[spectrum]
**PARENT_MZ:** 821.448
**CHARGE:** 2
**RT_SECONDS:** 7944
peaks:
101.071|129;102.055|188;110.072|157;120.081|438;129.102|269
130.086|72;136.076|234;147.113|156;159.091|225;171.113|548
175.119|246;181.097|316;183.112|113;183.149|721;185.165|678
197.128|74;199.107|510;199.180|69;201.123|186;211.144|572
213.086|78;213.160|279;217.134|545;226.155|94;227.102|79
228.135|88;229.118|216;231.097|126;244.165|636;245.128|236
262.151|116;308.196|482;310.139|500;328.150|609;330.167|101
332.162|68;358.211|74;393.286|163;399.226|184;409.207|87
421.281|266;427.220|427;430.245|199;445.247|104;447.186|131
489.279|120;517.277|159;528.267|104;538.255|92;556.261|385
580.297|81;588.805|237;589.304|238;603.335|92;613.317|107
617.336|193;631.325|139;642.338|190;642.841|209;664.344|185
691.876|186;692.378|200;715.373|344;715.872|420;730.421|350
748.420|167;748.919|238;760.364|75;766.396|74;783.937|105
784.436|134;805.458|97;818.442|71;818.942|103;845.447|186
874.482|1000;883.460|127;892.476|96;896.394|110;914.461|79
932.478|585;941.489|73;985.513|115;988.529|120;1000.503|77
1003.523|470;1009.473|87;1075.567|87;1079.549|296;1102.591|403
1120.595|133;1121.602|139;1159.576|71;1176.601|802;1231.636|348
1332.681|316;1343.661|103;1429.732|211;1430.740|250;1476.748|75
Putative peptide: IVPTEVEPLFSWPK 0.99
Modifications: none; Molecular formula: C80H120N16O21; Explained intensity: 42%; Cleavages seen: 11 of 13; Protein's organism: Mus musculus; Measured neutral mass: 1640.881 Da
What each peak is:
- 102.055: immonium E
- 120.081: immonium F
- 129.102: y(1)-18
- 130.086: y(1)-17
- 147.113: y(1)
- 159.091: immonium W
- 185.165: a(2)
- 213.160: b(2)
- 226.155: y(2)-18
- 244.165: y(2)
- 310.139: int(PTE-18)
- 328.150: int(PTE)
- 330.167: int(TEV)
- 358.211: int(PLF)
- 427.220: int(VPTE)
- 430.245: y(3)
- 445.247: int(PLFS)
- 517.277: y(4)
- 556.261: int(PTEVE)
- 631.325: int(PLFSW)
- 664.344: y(5)
- 715.373: y(12)^2+
- 715.872: y(12)^2+ M+1
- 874.482: y(7)
- 985.513: y(8)-18
- 1003.523: y(8)
- 1102.591: y(9)
- 1231.636: y(10)
- 1332.681: y(11)
- 1429.732: y(12)
- 1430.740: y(12) M+1
Likely also present: LPPLPSLTSQPHQVLASEPIPFSDLQQVSR, 4+, precursor 821.19. Ions: y(1) 175.119, b(2) 211.144, y(2) 262.151, b(3) 308.196, b(4) 421.281, y(4) 489.279, y(5) 617.336, y(6) 730.421, y(7) 845.447, y(8) 932.478, y(9) 1079.549, y(10) 1176.601

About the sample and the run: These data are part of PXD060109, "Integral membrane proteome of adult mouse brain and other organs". Sample species: Mus musculus. Experimental condition: genotype: wild type; material: spleen; extract: integral membrane fraction (carbonate-extracted); time: adult. Peptides were generated by digestion with trypsin.